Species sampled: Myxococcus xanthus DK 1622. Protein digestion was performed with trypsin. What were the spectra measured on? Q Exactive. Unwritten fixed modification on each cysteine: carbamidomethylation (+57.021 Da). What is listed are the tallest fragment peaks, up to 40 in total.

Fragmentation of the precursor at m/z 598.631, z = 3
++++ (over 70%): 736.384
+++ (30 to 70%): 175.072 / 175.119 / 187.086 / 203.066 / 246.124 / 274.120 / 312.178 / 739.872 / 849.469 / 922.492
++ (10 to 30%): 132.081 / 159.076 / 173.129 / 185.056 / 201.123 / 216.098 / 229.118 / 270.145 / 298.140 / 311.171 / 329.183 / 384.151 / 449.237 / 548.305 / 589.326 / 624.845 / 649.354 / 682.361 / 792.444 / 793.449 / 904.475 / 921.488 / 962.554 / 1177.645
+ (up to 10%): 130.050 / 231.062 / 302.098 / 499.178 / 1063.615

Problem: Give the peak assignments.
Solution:
175.119 → y1 +R
312.178 → y2 +H
449.237 → y3 +H
548.305 → y4 +V
649.354 → y5 +T
736.384 → y6 +S
849.469 → y7 +I
962.554 → y8 +L
1177.645 → y11 +GGT
589.326 → y11++
624.845 → y12++ +A
682.361 → y13++ +N[+0.9840]
739.872 → y14++ +D
203.066 → b2 +DS
185.056 → b2-H2O
298.140 → b3-H2O
175.072 → a2
159.076 → internal GT
173.129 → internal SI-CO
201.123 → internal SI
216.098 → internal GGT
229.118 → internal ID
231.062 → internal DN[+0.9840]
302.098 → internal DN[+0.9840]A
329.183 → internal GGTL

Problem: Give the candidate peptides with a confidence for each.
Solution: DSIDN[+0.9840]AGGTLISTVHHR (0.99)

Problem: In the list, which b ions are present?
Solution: b2.

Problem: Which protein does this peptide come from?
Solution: Matrix-associated zinc metalloprotease FibA (fibA, Q1CZD2), residues 290 to 306.

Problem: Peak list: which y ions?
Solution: y1, y2, y3, y4, y5, y6, y7, y8, y11, y12, y13 and y14.